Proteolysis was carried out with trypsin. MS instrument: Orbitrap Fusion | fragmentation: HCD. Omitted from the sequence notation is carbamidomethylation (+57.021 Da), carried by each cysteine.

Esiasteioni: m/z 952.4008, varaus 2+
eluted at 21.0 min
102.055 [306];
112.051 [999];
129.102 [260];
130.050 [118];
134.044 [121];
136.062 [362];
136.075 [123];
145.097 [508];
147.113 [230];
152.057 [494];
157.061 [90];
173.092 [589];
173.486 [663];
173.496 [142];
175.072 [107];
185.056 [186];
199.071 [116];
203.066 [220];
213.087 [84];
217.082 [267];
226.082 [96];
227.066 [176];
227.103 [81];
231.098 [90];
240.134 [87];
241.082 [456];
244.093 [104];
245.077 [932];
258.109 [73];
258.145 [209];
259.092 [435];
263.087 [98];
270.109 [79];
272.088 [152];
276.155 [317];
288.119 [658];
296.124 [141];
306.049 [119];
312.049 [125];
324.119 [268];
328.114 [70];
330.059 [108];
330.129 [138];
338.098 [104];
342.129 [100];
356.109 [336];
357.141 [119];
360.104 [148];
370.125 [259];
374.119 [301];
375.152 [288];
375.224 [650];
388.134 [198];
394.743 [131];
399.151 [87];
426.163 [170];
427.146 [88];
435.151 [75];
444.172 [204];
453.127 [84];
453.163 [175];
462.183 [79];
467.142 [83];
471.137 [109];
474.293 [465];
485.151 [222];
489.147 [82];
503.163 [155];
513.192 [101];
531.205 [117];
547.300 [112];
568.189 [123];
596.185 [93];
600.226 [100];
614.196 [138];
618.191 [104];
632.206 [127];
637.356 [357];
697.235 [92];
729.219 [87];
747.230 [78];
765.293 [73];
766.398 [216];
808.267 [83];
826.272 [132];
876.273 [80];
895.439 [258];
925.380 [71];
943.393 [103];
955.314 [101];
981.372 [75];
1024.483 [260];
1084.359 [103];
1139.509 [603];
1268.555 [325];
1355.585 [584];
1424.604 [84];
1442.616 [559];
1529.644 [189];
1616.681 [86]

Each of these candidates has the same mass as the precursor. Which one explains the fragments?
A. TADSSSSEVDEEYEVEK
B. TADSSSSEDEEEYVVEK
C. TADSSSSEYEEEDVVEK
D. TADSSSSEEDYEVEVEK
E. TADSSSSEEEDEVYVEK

The answer is B.

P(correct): 0.99
Marked peaks: E immonium = 102.055; y1-H2O = 129.102; Y immonium = 136.075; a2 = 145.097; y1 = 147.113; b2 = 173.092; y2-H2O = 258.145; b3-H2O = 270.109; y2 = 276.155; b3 = 288.119; int(EDE-H2O) = 356.109; b4-H2O = 357.141; int(EEE-H2O) = 370.125; int(EDE) = 374.119; b4 = 375.152; y3 = 375.224; int(EEE) = 388.134; b5-H2O = 444.172; b5 = 462.183; y4 = 474.293; int(EDEE) = 503.163; b6-H2O = 531.205; y5 = 637.356; b8 = 765.293; y6 = 766.398; y7 = 895.439; prec-H2O^2 = 943.393; y8 = 1024.483; y9 = 1139.509; y10 = 1268.555; y11 = 1355.585; y12-H2O = 1424.604; y12 = 1442.616; y13 = 1529.644; y14 = 1616.681